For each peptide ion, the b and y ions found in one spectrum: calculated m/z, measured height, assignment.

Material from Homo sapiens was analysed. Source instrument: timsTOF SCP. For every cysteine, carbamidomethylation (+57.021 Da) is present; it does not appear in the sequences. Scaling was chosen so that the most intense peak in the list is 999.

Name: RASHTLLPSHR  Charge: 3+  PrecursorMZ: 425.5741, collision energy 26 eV
• 277.146 | 400 [b5^2+]
• 312.178 | 244 [y2]
• 315.178 | 381 [b3]
• 333.688 | 621 [b6^2+]
• 399.210 | 303 [y3]
• 412.243 | 418 [y7^2+]
• 452.236 | 318 [b4]
• 496.263 | 999 [y4]
• 553.284 | 710 [b5]
• 609.347 | 707 [y5]
• 666.368 | 366 [b6]
• 722.431 | 314 [y6]
• 779.452 | 344 [b7]
• 823.478 | 248 [y7]

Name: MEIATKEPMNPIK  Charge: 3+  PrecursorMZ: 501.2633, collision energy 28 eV
• 261.090 | 537 [b2]
• 350.197 | 782 [y6^2+]
• 357.250 | 428 [y3]
• 374.174 | 554 [b3]
• 471.293 | 525 [y4]
• 478.765 | 685 [y8^2+]
• 516.249 | 737 [b9^2+]
• 529.289 | 765 [y9^2+]
• 564.808 | 999 [y10^2+]
• 602.333 | 622 [y5]
• 621.350 | 754 [y11^2+]
• 685.871 | 588 [y12^2+]
• 699.386 | 742 [y6]
• 828.428 | 594 [y7]
• 956.523 | 211 [y8]

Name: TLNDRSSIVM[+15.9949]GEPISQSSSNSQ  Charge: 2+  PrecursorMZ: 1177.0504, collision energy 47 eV
• 234.108 | 291 [y2]
• 329.182 | 537 [b3]
• 522.215 | 588 [y5]
• 609.247 | 999 [y6]
• 737.306 | 468 [y7]
• 774.374 | 251 [b7]
• 824.338 | 571 [y8]
• 887.458 | 51 [b8]
• 1034.475 | 331 [y10]
• 1220.539 | 194 [y12]
• 1319.626 | 171 [b12]

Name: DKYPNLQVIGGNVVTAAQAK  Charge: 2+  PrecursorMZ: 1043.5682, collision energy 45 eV
• 407.193 | 500 [b3]
• 417.246 | 217 [y4]
• 589.330 | 999 [y6]
• 688.399 | 330 [y7]
• 859.431 | 961 [b7]
• 958.499 | 368 [b8]
• 1015.553 | 754 [y11]
• 1071.583 | 698 [b9]
• 1128.637 | 415 [y12]
• 1227.706 | 603 [y13]
• 1355.764 | 283 [y14]

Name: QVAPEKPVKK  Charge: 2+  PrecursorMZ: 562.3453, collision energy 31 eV
• 275.208 | 621 [y2]
• 299.171 | 560 [b3]
• 374.276 | 594 [y3]
• 396.224 | 311 [b4]
• 471.329 | 838 [y4]
• 525.267 | 289 [b5]
• 599.424 | 566 [y5]
• 653.362 | 389 [b6]
• 728.466 | 311 [y6]
• 750.414 | 377 [b7]
• 825.519 | 999 [y7]
• 849.483 | 339 [b8]
• 896.556 | 516 [y8]
• 995.625 | 316 [y9]

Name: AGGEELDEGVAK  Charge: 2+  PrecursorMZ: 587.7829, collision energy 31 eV
• 218.150 | 257 [y2]
• 315.130 | 419 [b4]
• 317.218 | 276 [y3]
• 374.240 | 328 [y4]
• 444.173 | 442 [b5]
• 503.282 | 588 [y5]
• 557.257 | 320 [b6]
• 618.309 | 351 [y6]
• 672.284 | 517 [b7]
• 731.393 | 675 [y7]
• 801.326 | 170 [b8]
• 860.436 | 999 [y8]
• 957.416 | 308 [b10]
• 989.479 | 265 [y9]
• 1046.500 | 79 [y10]
• 1103.521 | 237 [y11]